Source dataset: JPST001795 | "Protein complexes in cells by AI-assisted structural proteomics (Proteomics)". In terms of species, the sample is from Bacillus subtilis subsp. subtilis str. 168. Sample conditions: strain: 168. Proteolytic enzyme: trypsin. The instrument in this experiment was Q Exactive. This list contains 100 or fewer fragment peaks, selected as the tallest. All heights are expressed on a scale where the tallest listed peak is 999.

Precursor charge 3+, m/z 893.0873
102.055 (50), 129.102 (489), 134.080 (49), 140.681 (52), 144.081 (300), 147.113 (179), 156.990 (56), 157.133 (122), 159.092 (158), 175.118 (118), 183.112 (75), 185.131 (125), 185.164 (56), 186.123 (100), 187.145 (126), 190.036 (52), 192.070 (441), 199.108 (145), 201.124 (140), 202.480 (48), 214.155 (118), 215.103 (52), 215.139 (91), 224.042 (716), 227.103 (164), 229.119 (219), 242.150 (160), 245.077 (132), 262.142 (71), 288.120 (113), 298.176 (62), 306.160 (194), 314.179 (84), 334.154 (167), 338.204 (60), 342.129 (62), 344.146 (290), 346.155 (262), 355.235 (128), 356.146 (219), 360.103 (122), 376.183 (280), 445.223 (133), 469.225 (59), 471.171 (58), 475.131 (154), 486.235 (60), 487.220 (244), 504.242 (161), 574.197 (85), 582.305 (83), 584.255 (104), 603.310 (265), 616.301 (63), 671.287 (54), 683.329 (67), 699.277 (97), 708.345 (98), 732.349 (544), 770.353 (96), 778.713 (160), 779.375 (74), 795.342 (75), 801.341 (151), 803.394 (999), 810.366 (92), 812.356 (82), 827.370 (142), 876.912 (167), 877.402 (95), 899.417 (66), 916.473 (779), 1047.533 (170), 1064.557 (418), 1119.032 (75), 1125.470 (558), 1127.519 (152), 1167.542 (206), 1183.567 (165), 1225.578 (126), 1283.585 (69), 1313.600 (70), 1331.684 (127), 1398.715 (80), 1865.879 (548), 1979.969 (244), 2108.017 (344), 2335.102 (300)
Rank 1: LDDPEEIIVNTQGKPMSPYDEMR - 99%
Elemental formula: C114H181N29O41S2; Theoretical neutral mass: 2676.2411 Da; Mass error: -0.4 ppm; Intensity explained: 25%; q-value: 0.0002; Organism: Bacillus subtilis; Neutral mass: 2676.240 Da
Fragment matches: [(1125.470, "y_9"), (1865.879, "y_16"), (2108.017, "y_18"), (344.146, "b_3"), (229.119, "b_2"), (356.146, "internal PEE"), (1167.542, "y_20^2"), (306.160, "y_2"), (876.912, "y_15^2"), (778.713, "y_20^3"), (827.370, "y_14^2"), (201.124, "a_2"), (175.118, "y_1"), (699.277, "b_6"), (770.353, "y_13^2"), (812.356, "b_7"), (1119.032, "y_19^2"), (342.129, "internal DPE"), (471.171, "internal DPEE"), (671.287, "a_6"), (102.055, "immonium E")]